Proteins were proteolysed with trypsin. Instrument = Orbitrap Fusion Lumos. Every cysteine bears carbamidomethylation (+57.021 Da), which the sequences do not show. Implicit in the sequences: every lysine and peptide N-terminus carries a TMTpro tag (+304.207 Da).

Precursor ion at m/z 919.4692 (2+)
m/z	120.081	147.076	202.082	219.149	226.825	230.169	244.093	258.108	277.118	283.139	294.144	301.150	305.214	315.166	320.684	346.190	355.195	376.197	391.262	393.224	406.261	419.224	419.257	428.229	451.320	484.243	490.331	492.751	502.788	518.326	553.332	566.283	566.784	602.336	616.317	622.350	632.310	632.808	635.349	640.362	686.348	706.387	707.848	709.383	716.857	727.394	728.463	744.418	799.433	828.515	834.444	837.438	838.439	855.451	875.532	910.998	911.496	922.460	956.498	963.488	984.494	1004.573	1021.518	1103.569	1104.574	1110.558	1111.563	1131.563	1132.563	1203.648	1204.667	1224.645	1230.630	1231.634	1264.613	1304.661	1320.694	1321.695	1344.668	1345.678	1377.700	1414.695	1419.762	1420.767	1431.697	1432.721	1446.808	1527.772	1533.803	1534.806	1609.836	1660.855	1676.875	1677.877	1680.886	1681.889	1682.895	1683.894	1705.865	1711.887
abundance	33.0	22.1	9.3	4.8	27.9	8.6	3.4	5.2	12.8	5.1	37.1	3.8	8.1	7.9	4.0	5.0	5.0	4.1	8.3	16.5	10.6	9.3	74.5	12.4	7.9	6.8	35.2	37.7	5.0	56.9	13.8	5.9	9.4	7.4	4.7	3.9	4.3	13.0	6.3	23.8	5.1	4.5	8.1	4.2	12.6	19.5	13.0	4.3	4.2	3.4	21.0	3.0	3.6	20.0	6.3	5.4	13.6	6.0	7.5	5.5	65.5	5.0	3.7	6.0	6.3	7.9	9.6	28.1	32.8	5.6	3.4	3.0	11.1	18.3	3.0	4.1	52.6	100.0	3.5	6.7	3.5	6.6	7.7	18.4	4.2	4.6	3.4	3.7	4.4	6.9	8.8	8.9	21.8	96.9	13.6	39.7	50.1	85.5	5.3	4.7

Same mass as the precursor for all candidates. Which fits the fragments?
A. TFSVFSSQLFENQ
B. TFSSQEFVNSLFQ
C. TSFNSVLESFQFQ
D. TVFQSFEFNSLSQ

Choice B, TFSSQEFVNSLFQ. Counting the matched b and y ions gives 4 for A, 12 for B, 4 for C and 2 for D.

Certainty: firm
Matched peaks: 120.08 Imm-F | 147.08 y1 | 277.12 y2-NH3 | 283.14 int. VNS-H2O | 294.14 y2 | 301.15 int. VNS | 305.21 intact tag | 315.17 int. NSL | 406.26 b1 | 553.33 b2 | 622.35 b3-H2O | 640.36 b3 | 709.38 b4-H2O | 727.39 b4 | 837.44 b5-H2O | 855.45 b5 | 956.50 a6 | 984.49 b6 | 1103.57 a7 | 1104.57 a7 13C | 1131.56 b7 | 1132.56 b7 13C | 1230.63 b8 | 1344.67 b9 | 1431.70 b10 | 1527.77 b11-NH3
Probably mixed in: NVPLFEQALEFAR (2+), giving 393.22 y3 | 518.33 b2 | 635.35 y5 | 706.39 y6 | 728.46 b4 | 834.44 y7 | 875.53 b5 | 963.49 y8 | 1004.57 b6 | 1110.56 y9 | 1320.69 y11 | 1419.76 y12